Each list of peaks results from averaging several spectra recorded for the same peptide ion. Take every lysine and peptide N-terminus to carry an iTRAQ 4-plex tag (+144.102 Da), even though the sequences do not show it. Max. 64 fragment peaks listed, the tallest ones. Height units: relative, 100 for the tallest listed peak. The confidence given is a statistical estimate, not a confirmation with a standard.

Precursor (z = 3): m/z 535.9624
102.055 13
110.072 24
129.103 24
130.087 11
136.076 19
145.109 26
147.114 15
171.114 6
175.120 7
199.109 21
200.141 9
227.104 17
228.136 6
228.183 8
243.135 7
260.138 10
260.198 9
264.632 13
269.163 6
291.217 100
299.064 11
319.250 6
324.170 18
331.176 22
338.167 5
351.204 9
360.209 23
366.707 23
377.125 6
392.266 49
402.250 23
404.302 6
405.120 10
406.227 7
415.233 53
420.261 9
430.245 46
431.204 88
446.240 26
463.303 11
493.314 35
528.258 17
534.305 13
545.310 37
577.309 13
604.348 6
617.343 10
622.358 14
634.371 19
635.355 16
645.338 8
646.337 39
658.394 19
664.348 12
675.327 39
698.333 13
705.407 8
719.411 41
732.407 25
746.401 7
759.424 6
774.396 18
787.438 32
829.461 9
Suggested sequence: DGNPFVLPETTK
ID confidence: 0.99
Chemical formula: C67[13C]6H116N16[15N]2O22; Calculated mass: 1604.8654 Da; Bond coverage: 10 of 11; Stretches of unproven order: G2-N3
Peaks accounted for: 291.217 is y1, 431.204 is b3, 392.266 is y2, 719.411 is y5, 675.327 is b5, 493.314 is y3, 145.109 is whole tag, 360.209 is y5^2, 774.396 is b6, 528.258 is b4, 622.358 is y4, 102.055 is immonium E, 260.138 is b1, 351.204 is y5-H2O^2, 746.401 is a6, 604.348 is y4-H2O

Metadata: Species: Plasmodium falciparum. Peptide fragmentation: HCD.